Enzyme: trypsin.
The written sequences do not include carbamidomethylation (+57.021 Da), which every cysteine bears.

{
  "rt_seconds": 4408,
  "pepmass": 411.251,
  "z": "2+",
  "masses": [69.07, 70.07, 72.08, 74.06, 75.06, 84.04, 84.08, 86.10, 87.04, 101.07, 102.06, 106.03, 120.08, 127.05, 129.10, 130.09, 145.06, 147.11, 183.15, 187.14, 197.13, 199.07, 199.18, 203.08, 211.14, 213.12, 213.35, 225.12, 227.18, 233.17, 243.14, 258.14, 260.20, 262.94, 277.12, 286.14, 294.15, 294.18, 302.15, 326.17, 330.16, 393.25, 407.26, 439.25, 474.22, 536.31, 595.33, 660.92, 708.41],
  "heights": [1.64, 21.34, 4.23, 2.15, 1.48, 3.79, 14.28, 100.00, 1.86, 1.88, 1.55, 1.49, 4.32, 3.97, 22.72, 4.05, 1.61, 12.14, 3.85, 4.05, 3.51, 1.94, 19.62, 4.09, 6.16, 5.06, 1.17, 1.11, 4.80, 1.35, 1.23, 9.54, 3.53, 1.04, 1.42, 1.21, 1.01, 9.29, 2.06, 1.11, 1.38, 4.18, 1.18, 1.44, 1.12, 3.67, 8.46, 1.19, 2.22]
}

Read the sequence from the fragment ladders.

Given a precursor m/z of 411.251 and a charge of 2+, the neutral mass equals 820.487 Da.

For the y series, read from the C-terminus and start from water plus a proton (19.018):
y1 147.11: +128.09 = K
y2 294.18: +147.07 = F
y3 393.25: +99.07 = V
y5 595.33: +202.08 = a gap that fits A + M, or T + T (order open)
y6 708.41: +113.08 = L/I
What remains between the final y ion and the whole peptide (MH+)? 113.08 = L/I

Sequence with mass gaps: LL[gap 202.08]VFK. Any L could be I.

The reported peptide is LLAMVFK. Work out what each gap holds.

AM weighs 202.078, for the gap of 202.08.
The peptide's calculated mass is 820.488 Da.

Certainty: 0.95
Annotated peaks: imm(V) at 72.08 | imm(K-NH3) at 84.08 | imm(L/I) at 86.10 | imm(F) at 120.08 | y1-H2O at 129.10 | y1-NH3 at 130.09 | y1 at 147.11 | a2 at 199.18 | internal AM at 203.08 | b2 at 227.18 | y2 at 294.18 | internal AMV at 302.15 | y3 at 393.25 | y5 at 595.33 | y6 at 708.41